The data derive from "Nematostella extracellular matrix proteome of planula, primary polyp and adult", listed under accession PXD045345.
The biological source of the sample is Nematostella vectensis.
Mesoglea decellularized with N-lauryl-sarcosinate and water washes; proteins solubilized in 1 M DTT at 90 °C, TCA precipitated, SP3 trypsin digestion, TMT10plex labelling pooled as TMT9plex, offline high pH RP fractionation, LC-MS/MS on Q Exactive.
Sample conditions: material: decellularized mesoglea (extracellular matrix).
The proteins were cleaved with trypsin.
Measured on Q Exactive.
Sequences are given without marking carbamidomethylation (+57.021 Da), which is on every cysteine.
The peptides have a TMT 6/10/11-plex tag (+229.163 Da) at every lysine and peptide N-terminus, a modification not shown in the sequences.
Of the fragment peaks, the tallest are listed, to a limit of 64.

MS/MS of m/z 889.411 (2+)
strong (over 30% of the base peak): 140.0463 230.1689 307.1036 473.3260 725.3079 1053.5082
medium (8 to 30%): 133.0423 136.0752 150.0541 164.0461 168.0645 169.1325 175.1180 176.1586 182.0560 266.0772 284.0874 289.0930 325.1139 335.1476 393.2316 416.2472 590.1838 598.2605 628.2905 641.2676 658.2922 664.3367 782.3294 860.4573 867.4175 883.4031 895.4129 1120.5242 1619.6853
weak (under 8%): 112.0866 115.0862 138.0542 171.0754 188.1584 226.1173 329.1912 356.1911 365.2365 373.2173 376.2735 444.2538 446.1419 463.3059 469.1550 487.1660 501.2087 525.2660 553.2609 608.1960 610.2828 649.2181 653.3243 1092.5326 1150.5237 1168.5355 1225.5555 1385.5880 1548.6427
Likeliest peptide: YCGN(deam)GIPQPPECR
Certainty: very high
Mods: deamidation on N4
Molecular formula: C72[13C]4H117N20[15N]O24S2
Bonds covered: 9 of 12
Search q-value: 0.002
Measured neutral mass: 1776.807 Da
Order taken from the database: P7-Q8, P9-E11
Matched peaks: y1 = 175.1180 | y2 = 335.1476 | y5 = 658.2922 | y7 = 883.4031 | y9 = 1053.5082 | y10 = 1168.5355 | y11 = 1225.5555 | y12 = 1385.5880 | b1 = 393.2316 | b2 = 553.2609 | b3 = 610.2828 | b4 = 725.3079 | b5 = 782.3294 | b6 = 895.4129 | b8 = 1120.5242 | y5-NH3 = 641.2676 | y10-H2O = 1150.5237 | a1 = 365.2365 | a2 = 525.2660 | a6 = 867.4175 | a8 = 1092.5326 | imm R-NH3 = 112.0866 | imm C(cam) = 133.0423 | imm Y = 136.0752 | cleaved tag = 230.1689